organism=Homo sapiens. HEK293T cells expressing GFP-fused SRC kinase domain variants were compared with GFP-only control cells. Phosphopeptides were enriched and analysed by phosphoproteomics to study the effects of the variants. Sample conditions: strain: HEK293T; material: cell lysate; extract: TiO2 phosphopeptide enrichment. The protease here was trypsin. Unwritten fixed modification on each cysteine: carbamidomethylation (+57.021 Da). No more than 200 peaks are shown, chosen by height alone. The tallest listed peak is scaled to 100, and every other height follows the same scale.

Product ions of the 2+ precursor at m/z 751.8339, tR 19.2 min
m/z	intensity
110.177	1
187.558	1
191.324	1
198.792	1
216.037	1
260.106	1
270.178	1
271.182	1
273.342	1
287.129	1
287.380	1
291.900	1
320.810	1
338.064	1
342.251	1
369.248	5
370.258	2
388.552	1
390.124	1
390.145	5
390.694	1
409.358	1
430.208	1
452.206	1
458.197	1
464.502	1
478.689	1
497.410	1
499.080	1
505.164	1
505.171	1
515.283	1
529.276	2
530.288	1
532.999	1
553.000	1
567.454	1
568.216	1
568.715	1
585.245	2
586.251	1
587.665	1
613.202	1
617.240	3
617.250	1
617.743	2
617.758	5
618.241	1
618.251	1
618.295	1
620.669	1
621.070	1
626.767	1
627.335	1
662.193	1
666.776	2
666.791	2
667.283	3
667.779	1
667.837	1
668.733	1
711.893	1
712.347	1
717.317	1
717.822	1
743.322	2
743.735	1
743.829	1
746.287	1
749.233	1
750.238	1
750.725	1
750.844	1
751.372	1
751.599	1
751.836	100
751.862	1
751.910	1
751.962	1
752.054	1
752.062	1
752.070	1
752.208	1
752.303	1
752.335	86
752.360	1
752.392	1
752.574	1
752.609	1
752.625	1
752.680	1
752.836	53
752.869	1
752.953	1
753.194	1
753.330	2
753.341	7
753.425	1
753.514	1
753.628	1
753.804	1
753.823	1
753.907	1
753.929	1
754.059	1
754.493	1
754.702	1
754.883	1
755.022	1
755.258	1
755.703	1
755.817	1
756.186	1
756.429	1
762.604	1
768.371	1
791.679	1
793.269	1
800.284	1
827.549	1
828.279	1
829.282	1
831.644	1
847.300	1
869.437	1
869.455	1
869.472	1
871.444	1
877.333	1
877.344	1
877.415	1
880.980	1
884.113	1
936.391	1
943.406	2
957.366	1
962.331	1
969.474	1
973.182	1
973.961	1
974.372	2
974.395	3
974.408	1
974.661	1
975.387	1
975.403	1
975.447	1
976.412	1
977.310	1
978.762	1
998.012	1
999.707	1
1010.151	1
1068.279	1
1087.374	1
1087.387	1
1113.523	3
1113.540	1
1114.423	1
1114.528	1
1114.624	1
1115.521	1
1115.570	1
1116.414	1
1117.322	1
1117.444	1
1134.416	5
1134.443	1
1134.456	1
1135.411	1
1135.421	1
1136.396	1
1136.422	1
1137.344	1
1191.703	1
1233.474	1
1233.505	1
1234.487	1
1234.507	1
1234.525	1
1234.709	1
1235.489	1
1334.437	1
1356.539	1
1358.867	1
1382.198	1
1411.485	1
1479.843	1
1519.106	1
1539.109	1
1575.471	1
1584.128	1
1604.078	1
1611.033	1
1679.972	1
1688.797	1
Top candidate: AVVVCPKDEDY(ph)K, 99%
Elemental formula: C62H100N15O24PS
Calculated mass: 1501.6524 Da
Error: +0.6 ppm
Intensity explained: 37%
Backbone bonds with an ion: 10 of 11
Source protein: Heterogeneous nuclear ribonucleoprotein U (HNRNPU, Q00839)
Position in protein: 603-614
Taxon: Homo sapiens
Precursor neutral mass: 1501.653 Da
Order taken from the database: A1-V2
Labelled peaks: 270.178: b3, 369.248: b4, 390.145: y2, 478.689: y7-H2O^2, 505.171: y3, 529.276: b5, 617.250: y9^2, 666.776: y10^2, 667.283: y10^2+i, 667.779: y10^2+2i, 743.322: precursor-NH3^2, 743.829: precursor-NH3^2+i, 749.233: y5, 751.836: precursor^2, 828.279: int. PKDEDY(ph), 829.282: int. PKDEDY(ph)+i, 869.455: b8, 877.333: y6, 957.366: y7-NH3, 974.395: y7, 1113.523: b10, 1114.528: b10+i, 1116.414: y8-H2O, 1134.416: y8, 1135.411: y8+i, 1136.422: y8+2i, 1233.474: y9, 1356.539: b11